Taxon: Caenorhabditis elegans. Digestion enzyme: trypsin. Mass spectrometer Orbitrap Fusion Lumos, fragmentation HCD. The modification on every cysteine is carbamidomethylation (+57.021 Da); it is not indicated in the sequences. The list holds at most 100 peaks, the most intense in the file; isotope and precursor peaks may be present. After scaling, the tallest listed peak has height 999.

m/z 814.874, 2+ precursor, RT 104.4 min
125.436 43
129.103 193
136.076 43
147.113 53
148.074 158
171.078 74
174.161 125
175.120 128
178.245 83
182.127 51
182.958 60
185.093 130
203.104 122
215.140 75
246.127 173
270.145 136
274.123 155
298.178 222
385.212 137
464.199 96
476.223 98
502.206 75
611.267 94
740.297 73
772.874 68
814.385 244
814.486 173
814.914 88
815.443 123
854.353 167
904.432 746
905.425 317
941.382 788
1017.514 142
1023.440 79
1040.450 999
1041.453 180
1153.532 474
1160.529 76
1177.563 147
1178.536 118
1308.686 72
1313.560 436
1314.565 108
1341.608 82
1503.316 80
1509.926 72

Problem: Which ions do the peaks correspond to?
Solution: y1 175.120, b2-H2O 185.093, b2 203.104, internal TL 215.140, internal LC-CO 246.127, internal LC 274.123, b3-H2O 298.178, y3 464.199, b4 476.223, y4 611.267, y5 740.297, y6 854.353, y7 941.382, y8-NH3 1023.440, y8 1040.450, y8 isotope 1041.453, y9 1153.532, y10 1313.560, y10 isotope 1314.565

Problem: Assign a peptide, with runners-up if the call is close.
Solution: TTLCIVSNEFCER (99%)

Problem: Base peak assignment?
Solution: Ion: y8. m/z: 1040.450. Corresponds to the last 8 residues (VSNEFCER), charge 1+.

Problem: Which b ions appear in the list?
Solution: b2 and b4.

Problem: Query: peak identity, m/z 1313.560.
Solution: Identity of m/z 1313.560: y10 - the last 10 residues (CIVSNEFCER), charge 1+.